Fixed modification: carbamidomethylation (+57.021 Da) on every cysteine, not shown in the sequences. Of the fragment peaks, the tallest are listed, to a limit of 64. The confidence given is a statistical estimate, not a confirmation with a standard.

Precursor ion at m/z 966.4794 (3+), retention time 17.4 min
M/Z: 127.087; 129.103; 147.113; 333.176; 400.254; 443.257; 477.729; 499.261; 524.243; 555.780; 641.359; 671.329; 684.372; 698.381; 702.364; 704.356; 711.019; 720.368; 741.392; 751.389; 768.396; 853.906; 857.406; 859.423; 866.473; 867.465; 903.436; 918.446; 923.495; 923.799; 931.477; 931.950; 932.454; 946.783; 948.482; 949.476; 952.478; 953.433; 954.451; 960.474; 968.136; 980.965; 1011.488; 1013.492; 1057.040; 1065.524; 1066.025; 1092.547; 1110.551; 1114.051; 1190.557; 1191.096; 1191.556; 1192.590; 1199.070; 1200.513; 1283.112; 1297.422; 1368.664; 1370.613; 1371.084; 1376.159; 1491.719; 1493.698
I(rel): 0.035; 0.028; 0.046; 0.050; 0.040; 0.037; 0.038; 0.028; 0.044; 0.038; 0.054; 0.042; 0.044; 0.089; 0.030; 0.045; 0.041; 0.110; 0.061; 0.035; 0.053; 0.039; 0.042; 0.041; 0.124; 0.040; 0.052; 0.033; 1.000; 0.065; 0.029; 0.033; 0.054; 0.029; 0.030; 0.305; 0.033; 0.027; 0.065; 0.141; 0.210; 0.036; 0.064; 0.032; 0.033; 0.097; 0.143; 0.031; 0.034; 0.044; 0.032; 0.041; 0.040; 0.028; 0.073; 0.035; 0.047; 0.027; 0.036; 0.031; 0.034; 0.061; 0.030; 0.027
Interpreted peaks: 129.103 is y1-H2O; 147.113 is y1; 333.176 is y3; 671.329 is y7; 704.356 is b15²⁺; 768.396 is y8; 853.906 is b18²⁺; 903.436 is b19²⁺; 931.950 is b20²⁺; 932.454 is b20²⁺+i; 960.474 is p-H2O³⁺; 1065.524 is b23²⁺; 1066.025 is b23²⁺+i; 1092.547 is y12; 1114.051 is b24²⁺; 1190.557 is b26-NH3²⁺; 1199.070 is b26²⁺; 1283.112 is b28²⁺; 1376.159 is b30²⁺
Call: EGGKGPRGETGPAGRP(+15.99)GEVGPP(+15.99)GPP(+15.99)GPAGEK (35%)
Precursor neutral mass: 2896.416 Da

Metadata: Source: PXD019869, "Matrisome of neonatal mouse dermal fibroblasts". Sample organism: Mus musculus. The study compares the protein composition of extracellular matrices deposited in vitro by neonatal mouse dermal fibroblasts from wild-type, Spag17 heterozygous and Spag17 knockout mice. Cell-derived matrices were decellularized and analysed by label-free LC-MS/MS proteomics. Sample conditions: material: extracellular matrix deposited by neonatal dermal fibroblasts; genotype: wild type; extract: decellularized matrix, urea solubilized, deglycosylated, Lys-C/trypsin digest. Digested with trypsin. MS used: LTQ Orbitrap Velos.